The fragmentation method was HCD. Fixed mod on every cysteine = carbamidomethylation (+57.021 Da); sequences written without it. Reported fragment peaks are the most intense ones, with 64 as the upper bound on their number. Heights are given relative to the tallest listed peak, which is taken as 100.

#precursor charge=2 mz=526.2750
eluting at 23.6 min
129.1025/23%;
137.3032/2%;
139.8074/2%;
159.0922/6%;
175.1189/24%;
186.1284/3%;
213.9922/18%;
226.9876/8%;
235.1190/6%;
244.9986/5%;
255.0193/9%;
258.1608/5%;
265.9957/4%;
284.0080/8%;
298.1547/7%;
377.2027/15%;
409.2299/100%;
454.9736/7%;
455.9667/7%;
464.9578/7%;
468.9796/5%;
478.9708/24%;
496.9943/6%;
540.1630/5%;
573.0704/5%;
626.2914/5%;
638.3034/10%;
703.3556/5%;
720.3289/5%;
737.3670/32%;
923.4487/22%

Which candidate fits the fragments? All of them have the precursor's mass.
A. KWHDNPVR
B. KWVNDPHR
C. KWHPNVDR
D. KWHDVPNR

B, namely KWVNDPHR. In terms of matched b and y ions, the counts are 3 for A, 5 for B, 3 for C and 3 for D.

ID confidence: near certain
Fragment annotation:
* 159.0922 = Imm-W
* 175.1189 = y1
* 235.1190 = PH internal
* 298.1547 = b2-NH3
* 409.2299 = y3
* 626.2914 = b5-NH3
* 638.3034 = y5
* 737.3670 = y6
* 923.4487 = y7